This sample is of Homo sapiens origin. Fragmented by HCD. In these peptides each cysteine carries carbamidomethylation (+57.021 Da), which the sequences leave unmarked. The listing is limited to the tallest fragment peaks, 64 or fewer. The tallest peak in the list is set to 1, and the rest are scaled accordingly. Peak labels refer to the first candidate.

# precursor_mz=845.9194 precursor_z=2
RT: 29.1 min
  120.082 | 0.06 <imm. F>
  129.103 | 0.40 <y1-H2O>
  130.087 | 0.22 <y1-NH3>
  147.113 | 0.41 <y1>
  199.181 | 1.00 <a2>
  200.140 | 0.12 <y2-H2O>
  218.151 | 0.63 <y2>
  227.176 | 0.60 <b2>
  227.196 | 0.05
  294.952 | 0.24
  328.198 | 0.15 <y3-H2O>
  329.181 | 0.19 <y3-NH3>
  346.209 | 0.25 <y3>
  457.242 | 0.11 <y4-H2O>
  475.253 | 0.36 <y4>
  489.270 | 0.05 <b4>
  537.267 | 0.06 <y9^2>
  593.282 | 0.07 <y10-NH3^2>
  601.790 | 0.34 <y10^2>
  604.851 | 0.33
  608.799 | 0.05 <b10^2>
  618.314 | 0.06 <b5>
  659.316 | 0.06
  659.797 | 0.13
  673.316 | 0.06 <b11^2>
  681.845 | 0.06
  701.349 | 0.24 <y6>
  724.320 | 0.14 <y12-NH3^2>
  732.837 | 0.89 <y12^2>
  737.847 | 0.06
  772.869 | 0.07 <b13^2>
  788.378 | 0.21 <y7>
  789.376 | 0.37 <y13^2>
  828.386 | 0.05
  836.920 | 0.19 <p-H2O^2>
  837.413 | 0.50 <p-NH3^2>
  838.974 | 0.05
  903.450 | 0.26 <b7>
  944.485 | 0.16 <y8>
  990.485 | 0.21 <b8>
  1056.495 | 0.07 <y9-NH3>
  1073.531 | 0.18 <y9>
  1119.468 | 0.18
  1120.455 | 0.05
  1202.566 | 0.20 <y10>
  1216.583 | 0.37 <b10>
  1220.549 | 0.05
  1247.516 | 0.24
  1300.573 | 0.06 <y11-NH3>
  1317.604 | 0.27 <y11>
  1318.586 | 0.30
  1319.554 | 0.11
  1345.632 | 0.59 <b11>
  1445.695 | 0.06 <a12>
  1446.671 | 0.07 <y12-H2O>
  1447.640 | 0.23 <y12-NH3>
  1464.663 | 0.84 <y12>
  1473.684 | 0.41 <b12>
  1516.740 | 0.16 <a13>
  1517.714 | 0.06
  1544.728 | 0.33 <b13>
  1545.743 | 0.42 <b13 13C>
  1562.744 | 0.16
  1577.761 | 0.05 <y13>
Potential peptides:
- IIFDEERSPEEQAK (confidence 99%)
Modifications: none
Error: +1.9 ppm
Matched intensity: 85%
Bonds covered: 12 of 13
Organism: Homo sapiens
Residues whose order the peaks leave open: P9-E10